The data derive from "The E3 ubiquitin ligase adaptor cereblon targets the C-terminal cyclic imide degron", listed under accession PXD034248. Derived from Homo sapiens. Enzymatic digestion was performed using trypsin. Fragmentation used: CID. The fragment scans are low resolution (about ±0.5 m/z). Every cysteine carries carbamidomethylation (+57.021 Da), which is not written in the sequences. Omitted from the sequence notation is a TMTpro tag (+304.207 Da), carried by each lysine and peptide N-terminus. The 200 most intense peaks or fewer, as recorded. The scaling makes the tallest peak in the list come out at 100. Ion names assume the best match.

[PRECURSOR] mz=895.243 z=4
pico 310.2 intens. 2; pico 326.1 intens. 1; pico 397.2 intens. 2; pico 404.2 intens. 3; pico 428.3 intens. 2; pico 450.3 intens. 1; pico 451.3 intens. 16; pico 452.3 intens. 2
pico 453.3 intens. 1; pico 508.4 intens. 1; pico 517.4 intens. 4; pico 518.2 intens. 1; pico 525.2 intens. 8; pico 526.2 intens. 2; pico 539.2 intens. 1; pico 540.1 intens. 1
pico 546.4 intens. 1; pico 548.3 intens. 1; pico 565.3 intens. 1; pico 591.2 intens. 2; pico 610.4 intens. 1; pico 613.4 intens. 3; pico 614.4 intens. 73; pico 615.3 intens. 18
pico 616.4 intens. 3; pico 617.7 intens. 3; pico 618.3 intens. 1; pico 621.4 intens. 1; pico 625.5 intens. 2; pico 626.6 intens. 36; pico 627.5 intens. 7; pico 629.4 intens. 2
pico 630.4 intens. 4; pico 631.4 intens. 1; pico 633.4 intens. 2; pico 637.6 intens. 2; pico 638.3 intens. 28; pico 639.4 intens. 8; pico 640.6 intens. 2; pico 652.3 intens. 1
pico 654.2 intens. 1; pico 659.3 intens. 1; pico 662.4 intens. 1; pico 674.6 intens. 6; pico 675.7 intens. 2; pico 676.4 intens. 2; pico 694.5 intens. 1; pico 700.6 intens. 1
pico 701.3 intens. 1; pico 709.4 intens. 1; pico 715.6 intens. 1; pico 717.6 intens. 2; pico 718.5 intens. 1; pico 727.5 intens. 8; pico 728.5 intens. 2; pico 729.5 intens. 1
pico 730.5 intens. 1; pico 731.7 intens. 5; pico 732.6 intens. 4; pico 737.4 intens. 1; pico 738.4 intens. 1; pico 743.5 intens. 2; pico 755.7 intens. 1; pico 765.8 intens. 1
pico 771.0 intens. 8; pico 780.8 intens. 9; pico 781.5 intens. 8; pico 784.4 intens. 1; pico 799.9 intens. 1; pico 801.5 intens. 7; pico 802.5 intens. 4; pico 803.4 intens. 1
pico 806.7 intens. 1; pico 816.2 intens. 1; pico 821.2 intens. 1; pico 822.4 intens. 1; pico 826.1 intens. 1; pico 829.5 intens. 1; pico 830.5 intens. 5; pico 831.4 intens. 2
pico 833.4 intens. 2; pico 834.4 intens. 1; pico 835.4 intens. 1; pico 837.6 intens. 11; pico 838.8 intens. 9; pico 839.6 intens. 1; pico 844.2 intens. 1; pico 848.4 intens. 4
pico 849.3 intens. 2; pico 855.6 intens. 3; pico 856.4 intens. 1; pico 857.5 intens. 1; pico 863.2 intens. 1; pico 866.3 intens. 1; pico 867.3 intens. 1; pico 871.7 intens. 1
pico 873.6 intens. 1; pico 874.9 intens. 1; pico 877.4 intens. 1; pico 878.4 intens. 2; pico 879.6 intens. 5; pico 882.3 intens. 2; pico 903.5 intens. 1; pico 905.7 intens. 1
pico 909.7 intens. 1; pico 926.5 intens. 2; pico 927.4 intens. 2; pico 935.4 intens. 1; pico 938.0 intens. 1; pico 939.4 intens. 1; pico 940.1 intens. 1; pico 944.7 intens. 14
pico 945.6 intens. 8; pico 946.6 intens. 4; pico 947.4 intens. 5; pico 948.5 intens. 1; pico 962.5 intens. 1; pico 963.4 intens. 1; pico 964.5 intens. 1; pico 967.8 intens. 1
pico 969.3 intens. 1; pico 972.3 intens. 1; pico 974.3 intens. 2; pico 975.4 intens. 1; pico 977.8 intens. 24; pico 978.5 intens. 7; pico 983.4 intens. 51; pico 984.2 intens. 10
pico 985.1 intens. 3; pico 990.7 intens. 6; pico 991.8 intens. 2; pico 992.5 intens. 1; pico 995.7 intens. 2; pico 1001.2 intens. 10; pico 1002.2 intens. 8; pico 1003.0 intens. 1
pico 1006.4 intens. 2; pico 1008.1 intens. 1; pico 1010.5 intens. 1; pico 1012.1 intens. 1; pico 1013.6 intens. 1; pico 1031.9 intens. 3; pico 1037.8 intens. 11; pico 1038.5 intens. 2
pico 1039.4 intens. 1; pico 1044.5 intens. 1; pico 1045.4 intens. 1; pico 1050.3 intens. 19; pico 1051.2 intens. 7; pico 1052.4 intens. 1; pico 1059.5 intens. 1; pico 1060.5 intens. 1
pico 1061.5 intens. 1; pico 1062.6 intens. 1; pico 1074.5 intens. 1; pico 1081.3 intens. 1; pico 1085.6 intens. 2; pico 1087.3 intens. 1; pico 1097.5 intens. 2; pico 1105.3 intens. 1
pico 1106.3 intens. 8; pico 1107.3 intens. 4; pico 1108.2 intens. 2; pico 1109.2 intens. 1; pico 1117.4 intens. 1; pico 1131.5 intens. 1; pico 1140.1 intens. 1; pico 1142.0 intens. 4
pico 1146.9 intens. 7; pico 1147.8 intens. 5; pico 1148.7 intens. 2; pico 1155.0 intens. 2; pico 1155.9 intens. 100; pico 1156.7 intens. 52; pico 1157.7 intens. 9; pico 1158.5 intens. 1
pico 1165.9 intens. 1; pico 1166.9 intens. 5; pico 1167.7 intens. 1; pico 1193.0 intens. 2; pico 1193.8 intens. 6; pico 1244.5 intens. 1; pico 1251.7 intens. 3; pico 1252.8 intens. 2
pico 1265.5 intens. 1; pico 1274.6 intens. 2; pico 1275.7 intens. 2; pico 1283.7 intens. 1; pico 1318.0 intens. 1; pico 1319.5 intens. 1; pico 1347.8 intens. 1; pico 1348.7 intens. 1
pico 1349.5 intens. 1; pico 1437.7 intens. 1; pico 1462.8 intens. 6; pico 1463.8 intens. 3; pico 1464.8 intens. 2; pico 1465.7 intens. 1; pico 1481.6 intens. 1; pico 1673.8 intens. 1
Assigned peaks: y1 +K at 451.3, y2 +Y at 614.4, y3 +I at 727.5, y4 +Q at 855.6, y5 +A at 926.5, y8 +PDI at 1251.7, y8++ at 626.6, y11++ +PLV at 780.8, y14++ +PDD at 944.7, y16++ +PN at 1050.3, b6 at 978.5, y4-H2O at 837.6, y1 isotope at 452.3, y2 isotope at 615.3, y3 isotope at 728.5, y4 isotope at 856.4, y8 isotope at 1252.8
Assignment: LLSICSLLCDPNPDDPLVPDIAQIYK [0.90]
Modified residues: only the fixed ones
Formula: C148[13C]14H263N33[15N]4O48S2
Calculated monoisotopic mass: 3576.9069 Da
Share of listed intensity explained: 26%
Source protein: Ubiquitin-conjugating enzyme E2 D1 (UBE2D1, P51668)
Position in protein: 103-128
Neutral mass: 3576.943 Da
Cleavage: one end was not made by the enzyme
Order not shown by the fragments: L1-S6, L7-D10, P11-N12, P13-D15, P16-V18, P19-I21